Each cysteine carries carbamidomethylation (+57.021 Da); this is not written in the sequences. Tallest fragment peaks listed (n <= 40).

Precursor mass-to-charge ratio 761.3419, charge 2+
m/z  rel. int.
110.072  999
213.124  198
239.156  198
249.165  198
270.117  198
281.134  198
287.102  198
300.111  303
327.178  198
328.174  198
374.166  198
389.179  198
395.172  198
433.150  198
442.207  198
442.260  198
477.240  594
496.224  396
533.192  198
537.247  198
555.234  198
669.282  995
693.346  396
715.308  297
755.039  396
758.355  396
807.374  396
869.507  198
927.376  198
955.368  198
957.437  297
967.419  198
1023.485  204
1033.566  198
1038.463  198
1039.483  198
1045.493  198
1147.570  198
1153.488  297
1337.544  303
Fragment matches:
  477.240 y3
  669.282 y11^2+
  715.308 b7
  807.374 y6
  967.419 y7
  1038.463 y8
  1153.488 y9
  1337.544 y11
ID: LAPSDACCAVW(+15.99)QK, favoured
Neutral mass: 1520.669 Da

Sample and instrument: Experimental condition: organism: Hordeum vulgare; strain: Golden Promise; material: embryo; extract: phosphopeptide enrichment (HAMMOC, titania). Proteins were proteolysed with trypsin. Run on TripleTOF 5600.